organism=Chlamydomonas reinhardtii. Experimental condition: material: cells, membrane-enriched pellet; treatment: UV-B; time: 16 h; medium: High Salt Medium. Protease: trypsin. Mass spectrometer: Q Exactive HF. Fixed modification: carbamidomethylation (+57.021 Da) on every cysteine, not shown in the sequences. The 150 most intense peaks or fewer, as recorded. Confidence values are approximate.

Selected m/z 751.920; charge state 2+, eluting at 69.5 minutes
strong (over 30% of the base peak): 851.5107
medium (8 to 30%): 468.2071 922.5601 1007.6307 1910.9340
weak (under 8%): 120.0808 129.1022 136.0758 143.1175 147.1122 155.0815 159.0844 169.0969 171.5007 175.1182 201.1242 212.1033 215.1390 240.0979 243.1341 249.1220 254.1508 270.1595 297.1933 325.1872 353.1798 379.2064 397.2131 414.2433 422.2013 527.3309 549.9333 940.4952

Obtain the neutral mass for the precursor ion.
Computed: 1501.825 Da. Method: (m/z − 1.00728) × 2.

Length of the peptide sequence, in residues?
The peptide has 15 residues.

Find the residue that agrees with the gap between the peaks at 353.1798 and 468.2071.
The two peaks differ by 115.0273; this matches aspartate (D), residue mass 115.0269.

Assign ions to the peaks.
y1 = 175.1182, y4 = 414.2433, y5 = 527.3309, y9 = 851.5107, y10 = 922.5601, b2 = 240.0979, b3 = 353.1798, b4 = 468.2071, y4-NH3 = 397.2131, a2 = 212.1033, a3 = 325.1872, internal AP = 169.0969

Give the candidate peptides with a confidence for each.
- (pyro)-QQLDLAPAGVLPAAR	very high